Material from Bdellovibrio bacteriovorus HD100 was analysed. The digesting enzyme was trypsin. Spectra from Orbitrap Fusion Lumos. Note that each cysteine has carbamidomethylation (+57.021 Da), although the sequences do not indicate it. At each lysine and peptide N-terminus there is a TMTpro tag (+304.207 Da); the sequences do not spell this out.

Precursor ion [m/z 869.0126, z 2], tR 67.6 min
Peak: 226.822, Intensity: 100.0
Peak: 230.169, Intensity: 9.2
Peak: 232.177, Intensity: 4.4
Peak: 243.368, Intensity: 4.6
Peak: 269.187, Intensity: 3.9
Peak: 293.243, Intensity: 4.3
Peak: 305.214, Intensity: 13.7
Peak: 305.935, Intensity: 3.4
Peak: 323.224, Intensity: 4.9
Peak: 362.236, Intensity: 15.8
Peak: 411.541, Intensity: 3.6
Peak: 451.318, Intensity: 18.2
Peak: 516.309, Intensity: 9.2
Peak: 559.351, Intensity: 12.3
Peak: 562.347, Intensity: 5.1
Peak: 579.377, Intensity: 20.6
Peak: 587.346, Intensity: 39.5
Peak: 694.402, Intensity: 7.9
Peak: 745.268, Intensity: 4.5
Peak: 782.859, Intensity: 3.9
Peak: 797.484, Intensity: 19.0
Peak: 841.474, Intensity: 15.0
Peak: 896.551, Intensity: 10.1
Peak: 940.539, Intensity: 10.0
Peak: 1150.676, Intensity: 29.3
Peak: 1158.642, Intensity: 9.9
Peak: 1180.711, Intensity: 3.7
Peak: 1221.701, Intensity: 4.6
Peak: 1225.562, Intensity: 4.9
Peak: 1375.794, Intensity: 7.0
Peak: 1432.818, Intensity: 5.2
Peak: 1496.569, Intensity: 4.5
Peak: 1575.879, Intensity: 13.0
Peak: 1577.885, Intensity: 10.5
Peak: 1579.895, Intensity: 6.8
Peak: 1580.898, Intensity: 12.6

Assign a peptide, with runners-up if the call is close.
GPGAPIVFDQK
Est. probability: 0.99
Other possibilities: none found

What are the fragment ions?
y1: 451.318
y2: 579.377
y3: 694.402
y4: 841.474
y5: 940.539
y7: 1150.676
y8: 1221.701
y10: 1375.794
b1: 362.236
b3: 516.309
b4: 587.346
b6: 797.484
b7: 896.551
b9: 1158.642
y2-NH3: 562.347
a4: 559.351
cleaved tag: 305.214